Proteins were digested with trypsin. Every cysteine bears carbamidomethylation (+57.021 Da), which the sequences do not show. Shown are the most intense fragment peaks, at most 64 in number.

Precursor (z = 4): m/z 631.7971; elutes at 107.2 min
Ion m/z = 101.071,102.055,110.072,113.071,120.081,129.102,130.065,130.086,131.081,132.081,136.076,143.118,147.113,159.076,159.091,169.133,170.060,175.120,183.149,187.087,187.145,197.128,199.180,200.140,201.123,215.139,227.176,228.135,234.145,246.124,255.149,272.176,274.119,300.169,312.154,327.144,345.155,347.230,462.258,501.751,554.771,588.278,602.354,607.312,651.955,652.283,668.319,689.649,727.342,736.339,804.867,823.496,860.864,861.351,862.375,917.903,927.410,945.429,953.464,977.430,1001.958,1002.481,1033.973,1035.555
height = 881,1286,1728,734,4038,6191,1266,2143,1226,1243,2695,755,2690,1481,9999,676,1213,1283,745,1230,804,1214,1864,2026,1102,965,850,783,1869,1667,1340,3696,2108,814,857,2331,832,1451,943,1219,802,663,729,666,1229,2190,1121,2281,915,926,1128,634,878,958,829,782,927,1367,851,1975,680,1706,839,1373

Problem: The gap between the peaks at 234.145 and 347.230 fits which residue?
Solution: Here the gap is 113.085, a match for leucine or isoleucine (L/I) with its residue mass of 113.084.

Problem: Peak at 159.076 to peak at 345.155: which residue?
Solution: The observed gap, 186.079, agrees with the residue mass of tryptophan (W), 186.079.

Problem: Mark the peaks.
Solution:
y1 +K 147.113
y2 +S 234.145
y3 +L 347.230
y4 +D 462.258
y9++ 554.771
y12++ +SFE 736.339
y13++ +H 804.867
y14++ +D 862.375
y16++ +TE 977.430
y16+++ 651.955
y17++ +L 1033.973
y17+++ 689.649
y18+++ +I 727.342
b2 +AS 159.076
b3 +W 345.155
b15++ 917.903
y1-H2O 129.102
y1-NH3 130.086
y16-CH4SO++ 945.429
b3-H2O 327.144
a2 131.081
internal LT-CO 187.145
internal LT-H2O 197.128
internal IL-CO 199.180
internal LS 201.123
internal LT 215.139
internal IL 227.176
internal SW-CO 246.124
internal WI-CO 272.176
internal SW 274.119
internal WI 300.169
imm E 102.055
imm H 110.072
imm F 120.081
imm W 159.091
y16+++ 13C 652.283

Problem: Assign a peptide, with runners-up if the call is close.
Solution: ASWILTEDHSFEDRM[Oxidation]IDDLSK
Probability correct: 0.99

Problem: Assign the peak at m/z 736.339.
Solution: At m/z 736.339 the ion is y12++, which denotes the last 12 residues (SFEDRMIDDLSK), charge 2+.